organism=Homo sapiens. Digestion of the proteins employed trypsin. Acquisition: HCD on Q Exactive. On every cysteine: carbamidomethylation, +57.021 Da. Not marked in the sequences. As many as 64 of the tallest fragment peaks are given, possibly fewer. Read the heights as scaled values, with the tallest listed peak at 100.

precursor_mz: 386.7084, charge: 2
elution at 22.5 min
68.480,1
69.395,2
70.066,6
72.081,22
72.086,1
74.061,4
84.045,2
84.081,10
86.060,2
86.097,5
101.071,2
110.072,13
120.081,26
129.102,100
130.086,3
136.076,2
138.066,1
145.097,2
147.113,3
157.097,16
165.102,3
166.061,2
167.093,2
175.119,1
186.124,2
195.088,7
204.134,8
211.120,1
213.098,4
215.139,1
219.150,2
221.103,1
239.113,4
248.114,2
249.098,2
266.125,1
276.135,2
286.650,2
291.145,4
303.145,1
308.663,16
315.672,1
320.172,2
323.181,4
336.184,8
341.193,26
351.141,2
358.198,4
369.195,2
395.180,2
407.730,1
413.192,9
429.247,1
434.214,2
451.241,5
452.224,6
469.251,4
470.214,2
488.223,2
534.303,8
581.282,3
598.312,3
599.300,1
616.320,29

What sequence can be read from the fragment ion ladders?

The precursor, m/z 386.7084 with charge state 2+, has neutral mass 771.402 Da.

Stepping through the y ions from the C-terminus, beginning from water plus a proton (19.018):
y1 147.113: +128.095 = K
y2 204.134: +57.021 = G
y3 341.193: +137.059 = H
y4 469.251: +128.058 = Q
y5 616.320: +147.069 = F
From the end of the y ladder to the whole peptide (MH+): 156.09 = perhaps R, or G + V (order unknown)

From these steps alone: [156.09]FQHGK.

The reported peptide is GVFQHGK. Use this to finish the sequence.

156.09 = GV (calculated 156.090)
Calculated mass 771.403 Da; observed 771.402 Da.

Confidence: almost certain, 99%
Interpreted peaks:
129.102	a2
616.320	y5
120.081	imm. F
341.193	y3
72.081	imm. V
157.097	b2
308.663	y5++
110.072	imm. H
84.081	imm. K-NH3
413.192	internal FQH
204.134	y2
195.088	internal HG
452.224	y4-NH3
451.241	y4-H2O
469.251	y4
358.198	y6++
323.181	y3-H2O
147.113	y1
130.086	y1-NH3
84.045	imm. Q-NH3
276.135	internal FQ
167.093	internal HG-CO
470.214	internal FQHG
101.071	imm. Q
186.124	y2-H2O
266.125	internal QH